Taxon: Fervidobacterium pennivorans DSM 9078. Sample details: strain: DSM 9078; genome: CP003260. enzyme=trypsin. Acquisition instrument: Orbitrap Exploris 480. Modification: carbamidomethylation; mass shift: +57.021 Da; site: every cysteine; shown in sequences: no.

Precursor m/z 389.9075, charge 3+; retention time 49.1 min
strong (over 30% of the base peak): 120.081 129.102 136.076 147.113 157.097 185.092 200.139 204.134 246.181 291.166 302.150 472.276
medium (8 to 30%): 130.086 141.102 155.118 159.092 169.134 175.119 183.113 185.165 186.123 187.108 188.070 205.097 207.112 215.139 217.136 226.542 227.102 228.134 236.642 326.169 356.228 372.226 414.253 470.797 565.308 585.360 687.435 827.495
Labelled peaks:
129.102  y1-H2O
130.086  y1-NH3
147.113  y1
200.139  a2
228.134  b2
236.642  y4²⁺
246.181  y2
326.169  internal PEV
356.228  internal LGGK
414.253  y8²⁺
470.797  y9²⁺
472.276  y4
585.360  y5
827.495  y8
Ranking:
1. NLLGGKLPEVK: near certain
Modifications: none; Formula: C53H94N14O15; Calculated mass: 1166.7023 Da; Precursor mass error: -1.4 ppm; Explained intensity: 41%; Source protein: Cell envelope-related function transcriptional attenuator common domain protein (Ferpe_0736, H9UBG3); Position in protein: 181-191; Organism: Fervidobacterium pennivorans